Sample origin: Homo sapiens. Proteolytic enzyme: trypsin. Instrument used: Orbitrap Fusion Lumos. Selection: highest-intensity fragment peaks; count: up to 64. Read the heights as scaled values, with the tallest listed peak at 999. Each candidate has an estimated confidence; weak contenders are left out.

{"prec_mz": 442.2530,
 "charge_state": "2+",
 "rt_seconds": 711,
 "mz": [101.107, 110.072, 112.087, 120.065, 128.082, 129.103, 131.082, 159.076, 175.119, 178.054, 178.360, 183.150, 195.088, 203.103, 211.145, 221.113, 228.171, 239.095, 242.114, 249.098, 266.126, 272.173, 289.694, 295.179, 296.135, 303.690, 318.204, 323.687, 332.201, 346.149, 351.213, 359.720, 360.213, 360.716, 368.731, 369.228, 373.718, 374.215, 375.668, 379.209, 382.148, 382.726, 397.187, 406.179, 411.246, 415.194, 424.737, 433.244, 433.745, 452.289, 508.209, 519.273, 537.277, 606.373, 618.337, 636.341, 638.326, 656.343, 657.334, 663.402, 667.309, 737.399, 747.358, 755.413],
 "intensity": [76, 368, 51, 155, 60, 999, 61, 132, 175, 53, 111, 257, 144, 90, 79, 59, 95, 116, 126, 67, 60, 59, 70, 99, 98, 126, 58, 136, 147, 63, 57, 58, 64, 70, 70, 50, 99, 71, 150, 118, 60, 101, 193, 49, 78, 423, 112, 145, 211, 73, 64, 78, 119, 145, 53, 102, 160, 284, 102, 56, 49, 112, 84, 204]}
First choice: KVLQHGTT
Probability: 98%
Elemental formula: C38H66N12O12
Precursor mass error: -1.0 ppm
Share of listed intensity explained: 54%
Backbone bonds with an ion: 6 of 7
Species: Homo sapiens
Residues the ladder does not order: L3-Q4
Fragment ions: 415.194 y4 | 110.072 imm(H) | 656.343 y6 | 433.745 p-17^2 | 755.413 y7 | 397.187 y4-18 | 638.326 y6-18 | 120.065 y1 | 332.201 b6^2 | 433.244 p-18^2 | 606.373 b5 | 195.088 int(HG) | 323.687 b6-17^2 | 159.076 int(GT) | 303.690 b5^2 | 379.209 int(LQH) | 737.399 y7-18 | 382.726 b7^2 | 295.179 b5-17^2 | 373.718 b7-18^2 | 296.135 int(HGT) | 228.171 b2 | 203.103 y2-18 | 211.145 b2-17 | 101.107 a1 | 452.289 b4-17 | 374.215 b7-17^2 | 131.082 int(GT-28) | 266.126 int(QH) | 221.113 y2 | 663.402 b6